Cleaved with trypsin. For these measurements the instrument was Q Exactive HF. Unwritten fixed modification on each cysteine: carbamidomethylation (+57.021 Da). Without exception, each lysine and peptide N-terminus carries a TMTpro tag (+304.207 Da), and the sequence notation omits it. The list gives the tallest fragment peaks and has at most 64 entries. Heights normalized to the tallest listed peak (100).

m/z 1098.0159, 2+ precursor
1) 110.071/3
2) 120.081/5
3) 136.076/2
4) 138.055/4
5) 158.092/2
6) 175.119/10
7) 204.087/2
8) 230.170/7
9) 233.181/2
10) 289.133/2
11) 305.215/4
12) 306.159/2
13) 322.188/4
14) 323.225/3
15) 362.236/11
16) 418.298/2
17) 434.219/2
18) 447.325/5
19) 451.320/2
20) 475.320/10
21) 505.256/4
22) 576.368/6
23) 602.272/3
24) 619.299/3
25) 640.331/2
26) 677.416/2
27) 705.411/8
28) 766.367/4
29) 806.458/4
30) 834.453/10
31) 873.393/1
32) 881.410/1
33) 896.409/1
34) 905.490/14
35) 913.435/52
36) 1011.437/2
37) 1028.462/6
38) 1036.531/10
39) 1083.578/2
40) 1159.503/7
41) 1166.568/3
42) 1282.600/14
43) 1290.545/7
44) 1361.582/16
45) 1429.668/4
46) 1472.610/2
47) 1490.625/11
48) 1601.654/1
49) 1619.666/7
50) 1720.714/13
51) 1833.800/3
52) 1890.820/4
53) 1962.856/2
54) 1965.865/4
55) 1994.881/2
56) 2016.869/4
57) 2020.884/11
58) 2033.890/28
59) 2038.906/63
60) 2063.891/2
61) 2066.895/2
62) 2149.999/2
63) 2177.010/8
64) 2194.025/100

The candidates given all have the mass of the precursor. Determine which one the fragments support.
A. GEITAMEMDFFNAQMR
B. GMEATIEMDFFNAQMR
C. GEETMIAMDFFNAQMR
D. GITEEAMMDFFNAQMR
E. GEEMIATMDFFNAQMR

Answer: D, GITEEAMMDFFNAQMR.

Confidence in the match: 0.99
Labelled peaks:
175.119	y1
306.159	y2
434.219	y3
505.256	y4
619.299	y5
766.367	y6
913.435	y7
1028.462	y8
1159.503	y9
1290.545	y10
1361.582	y11
1490.625	y12
1619.666	y13
1720.714	y14
1833.800	y15
362.236	b1
475.320	b2
576.368	b3
705.411	b4
834.453	b5
905.490	b6
1036.531	b7
1282.600	b9
1429.668	b10
158.092	y1-17
289.133	y2-17
602.272	y5-17
896.409	y7-17
1011.437	y8-17
1472.610	y12-18
1601.654	y13-18
447.325	a2
677.416	a4
806.458	a5
120.081	imm F
305.215	cleaved tag